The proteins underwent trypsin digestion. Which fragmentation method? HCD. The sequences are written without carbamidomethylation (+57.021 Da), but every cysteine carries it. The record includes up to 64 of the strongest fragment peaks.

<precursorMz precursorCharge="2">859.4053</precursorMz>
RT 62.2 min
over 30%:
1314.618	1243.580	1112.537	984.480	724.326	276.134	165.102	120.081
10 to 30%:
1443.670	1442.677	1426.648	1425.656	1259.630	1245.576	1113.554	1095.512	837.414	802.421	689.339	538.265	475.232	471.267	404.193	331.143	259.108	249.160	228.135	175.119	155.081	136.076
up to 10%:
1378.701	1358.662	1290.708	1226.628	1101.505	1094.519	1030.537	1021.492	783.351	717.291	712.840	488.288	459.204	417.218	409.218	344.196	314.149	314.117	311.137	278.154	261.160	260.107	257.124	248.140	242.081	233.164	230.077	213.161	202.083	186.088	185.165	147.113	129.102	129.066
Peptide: FQQAMQFIGEEFSR, 0.99
PTMs: none | Formula: C77H112N20O23S | Calculated monoisotopic mass: 1716.7930 Da | Precursor mass error: +1.8 ppm | Share of listed intensity explained: 64% | Bond coverage: 10 of 13 | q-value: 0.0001 | Order taken from the database: F1-Q2, G9-E10, F12-S13
Peak identities:
y1	175.119
y3	409.218
y4	538.265
y6	724.326
y7	837.414
y8	984.480
y9	1112.537
y10	1243.580
y11	1314.618
y12	1442.677
b2	276.134
b3	404.193
b4	475.232
y9-H2O	1094.519
y9-NH3	1095.512
y12-NH3	1425.656
y12-H2O++	712.840
b2-NH3	259.108
a2	248.140
internal-FI-CO	233.164
internal-QQ	257.124
internal-MQ	260.107
internal-FI	261.160
internal-QAM	331.143
internal-QQAM	459.204
immonium F	120.081
y12-NH3 iso1	1426.648
y12 iso1	1443.670